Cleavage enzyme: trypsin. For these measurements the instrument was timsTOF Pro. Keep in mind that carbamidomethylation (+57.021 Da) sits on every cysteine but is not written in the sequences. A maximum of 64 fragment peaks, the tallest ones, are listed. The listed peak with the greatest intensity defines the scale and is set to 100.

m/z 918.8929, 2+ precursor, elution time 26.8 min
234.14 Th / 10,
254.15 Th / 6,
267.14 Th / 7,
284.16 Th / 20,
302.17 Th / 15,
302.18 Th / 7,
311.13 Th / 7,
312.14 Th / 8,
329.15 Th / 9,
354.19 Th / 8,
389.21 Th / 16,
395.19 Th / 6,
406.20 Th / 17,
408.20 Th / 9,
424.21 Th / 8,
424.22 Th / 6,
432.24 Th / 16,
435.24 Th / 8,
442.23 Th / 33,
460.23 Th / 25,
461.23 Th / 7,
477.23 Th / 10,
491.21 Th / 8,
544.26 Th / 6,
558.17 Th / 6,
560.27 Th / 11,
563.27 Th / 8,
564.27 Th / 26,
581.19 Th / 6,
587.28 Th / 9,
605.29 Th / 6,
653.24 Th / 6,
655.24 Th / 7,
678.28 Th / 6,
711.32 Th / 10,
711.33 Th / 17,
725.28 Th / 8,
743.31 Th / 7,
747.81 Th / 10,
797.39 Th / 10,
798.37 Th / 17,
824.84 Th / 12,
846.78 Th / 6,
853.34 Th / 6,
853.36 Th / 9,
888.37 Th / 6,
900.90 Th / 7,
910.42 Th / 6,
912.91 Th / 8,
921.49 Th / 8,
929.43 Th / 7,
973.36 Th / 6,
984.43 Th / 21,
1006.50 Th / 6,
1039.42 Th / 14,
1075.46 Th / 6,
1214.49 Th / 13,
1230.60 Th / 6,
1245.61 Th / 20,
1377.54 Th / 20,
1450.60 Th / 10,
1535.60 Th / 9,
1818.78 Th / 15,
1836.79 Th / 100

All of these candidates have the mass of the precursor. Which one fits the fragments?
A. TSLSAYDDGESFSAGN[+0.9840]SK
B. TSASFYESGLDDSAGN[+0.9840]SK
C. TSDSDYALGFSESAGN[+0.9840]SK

Option A: TSLSAYDDGESFSAGN[+0.9840]SK. b and y ions matched to peaks: 16 for A, 5 for B and 7 for C.

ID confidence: very likely
Peak annotations:
prec 1836.79
b5-H2O 442.23
y6 564.27
b5 460.23
y10 984.43
b3-H2O 284.16
y13 1377.54
y4 406.20
y7 711.33
y8 798.37
b4 389.21
a5 432.24
b3 302.17
b10 1039.42
y12 1214.49
y16++ 824.84
y2 234.14
y5 477.23
b8 853.36
y15 1535.60
b6-H2O 605.29